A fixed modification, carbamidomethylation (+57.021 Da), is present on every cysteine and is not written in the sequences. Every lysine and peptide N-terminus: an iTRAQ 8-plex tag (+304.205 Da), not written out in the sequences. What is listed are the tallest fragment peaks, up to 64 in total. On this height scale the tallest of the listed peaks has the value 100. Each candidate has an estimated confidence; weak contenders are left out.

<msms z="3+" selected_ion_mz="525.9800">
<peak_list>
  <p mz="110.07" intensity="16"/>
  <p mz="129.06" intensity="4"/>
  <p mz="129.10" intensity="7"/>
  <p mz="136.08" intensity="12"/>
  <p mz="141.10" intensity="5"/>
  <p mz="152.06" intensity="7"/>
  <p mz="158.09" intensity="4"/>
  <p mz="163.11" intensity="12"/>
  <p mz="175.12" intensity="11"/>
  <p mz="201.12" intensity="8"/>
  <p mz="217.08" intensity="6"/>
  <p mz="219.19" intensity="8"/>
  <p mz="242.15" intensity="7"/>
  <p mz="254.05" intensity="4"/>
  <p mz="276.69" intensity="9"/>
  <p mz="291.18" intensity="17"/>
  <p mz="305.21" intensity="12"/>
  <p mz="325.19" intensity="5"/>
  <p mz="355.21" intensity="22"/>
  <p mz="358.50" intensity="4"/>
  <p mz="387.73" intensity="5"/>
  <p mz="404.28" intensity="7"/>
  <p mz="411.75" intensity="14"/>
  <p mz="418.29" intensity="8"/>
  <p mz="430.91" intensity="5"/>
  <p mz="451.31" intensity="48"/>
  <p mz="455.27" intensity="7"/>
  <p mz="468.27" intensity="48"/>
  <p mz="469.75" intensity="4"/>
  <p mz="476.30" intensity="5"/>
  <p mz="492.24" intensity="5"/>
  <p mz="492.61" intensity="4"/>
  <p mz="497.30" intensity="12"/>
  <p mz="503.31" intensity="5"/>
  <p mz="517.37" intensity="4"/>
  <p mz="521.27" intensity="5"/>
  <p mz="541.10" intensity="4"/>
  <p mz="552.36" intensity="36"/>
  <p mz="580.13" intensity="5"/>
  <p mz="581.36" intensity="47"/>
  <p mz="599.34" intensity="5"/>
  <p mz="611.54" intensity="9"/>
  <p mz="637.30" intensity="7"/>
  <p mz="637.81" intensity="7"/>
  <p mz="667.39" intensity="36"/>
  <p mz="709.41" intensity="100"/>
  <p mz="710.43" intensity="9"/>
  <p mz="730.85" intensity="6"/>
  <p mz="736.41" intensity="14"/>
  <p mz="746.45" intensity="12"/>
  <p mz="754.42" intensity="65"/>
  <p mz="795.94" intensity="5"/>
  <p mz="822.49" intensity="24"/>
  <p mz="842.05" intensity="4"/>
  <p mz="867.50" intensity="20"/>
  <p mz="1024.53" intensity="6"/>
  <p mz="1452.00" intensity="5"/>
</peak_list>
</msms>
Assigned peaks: b3 at 709.41, y4 at 754.42, y1 at 451.31, b1 at 468.27, b2 at 581.36, y2 at 552.36, y3 at 667.39, b4 at 822.49, y5 at 867.50, y4-H2O at 736.41, tag ion at 305.21, imm. Y at 136.08, y2++ at 276.69, internal IS at 201.12, internal LQ at 242.15, internal DT at 217.08, y3-H2O++ at 325.19
Matches: {"YLQISDTK": 0.99}
Modified residues: only the fixed ones | Formula: C57[13C]14H118N16[15N]2O21 | Explained intensity: 62% | Cleavages seen: 7 of 7 | Neutral mass: 1574.918 Da

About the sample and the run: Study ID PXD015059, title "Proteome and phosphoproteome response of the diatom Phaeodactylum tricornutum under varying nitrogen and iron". The sample under study is from Phaeodactylum tricornutum. Conditions of this sample: material: cells; fraction: fraction 2. Spectrometer: LTQ Orbitrap Velos.